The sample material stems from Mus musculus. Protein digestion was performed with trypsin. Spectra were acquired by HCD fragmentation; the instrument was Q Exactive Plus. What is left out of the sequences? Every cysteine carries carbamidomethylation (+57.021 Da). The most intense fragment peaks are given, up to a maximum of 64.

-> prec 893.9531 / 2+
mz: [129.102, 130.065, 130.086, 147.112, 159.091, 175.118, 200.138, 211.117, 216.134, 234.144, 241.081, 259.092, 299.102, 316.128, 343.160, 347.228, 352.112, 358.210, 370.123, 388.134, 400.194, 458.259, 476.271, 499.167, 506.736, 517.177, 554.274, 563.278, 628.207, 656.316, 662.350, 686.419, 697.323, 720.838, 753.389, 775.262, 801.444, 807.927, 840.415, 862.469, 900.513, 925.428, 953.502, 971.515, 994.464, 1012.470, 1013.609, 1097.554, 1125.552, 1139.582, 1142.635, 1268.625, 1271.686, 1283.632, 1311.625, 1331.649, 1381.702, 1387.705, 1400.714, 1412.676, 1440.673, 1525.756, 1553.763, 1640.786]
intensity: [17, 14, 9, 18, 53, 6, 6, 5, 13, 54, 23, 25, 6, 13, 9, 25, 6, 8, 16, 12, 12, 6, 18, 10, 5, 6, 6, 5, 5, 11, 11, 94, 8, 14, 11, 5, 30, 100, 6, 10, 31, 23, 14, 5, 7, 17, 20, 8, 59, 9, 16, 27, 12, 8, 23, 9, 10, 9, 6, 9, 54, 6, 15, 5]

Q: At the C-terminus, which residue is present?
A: It is lysine (K).

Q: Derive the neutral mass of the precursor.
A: With 1.00728 as the proton mass, (m/z − 1.00728) × 2 = 1785.892 Da.

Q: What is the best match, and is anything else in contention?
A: GDARPAEIDSLWEISK [very strong]

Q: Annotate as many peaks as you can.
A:
129.102  y1-H2O
130.086  y1-NH3
147.112  y1
159.091  W immonium
216.134  y2-H2O
234.144  y2
316.128  internal-WE
347.228  y3
400.194  b4
458.259  y4-H2O
476.271  y4
506.736  b10^2
554.274  b11-H2O^2
563.278  b11^2
656.316  b12^2
662.350  y5
697.323  b7
720.838  b13^2
807.927  y14^2
862.469  y7
925.428  b9
994.464  b10-H2O
1012.470  b10
1097.554  a11
1125.552  b11
1283.632  a12
1311.625  b12
1387.705  y12
1412.676  a13
1440.673  b13
1525.756  a14
1553.763  b14
1640.786  b15
Likely interfering peptide: EEEEEELVDPLTTVR, 2+, precursor 894.43. Ions: y1 175.118, b2 259.092, b3 388.134, b4 517.177, y6 686.419, b6 775.262, y7 801.444, y8 900.513, y10 1142.635, y11 1271.686, y12 1400.714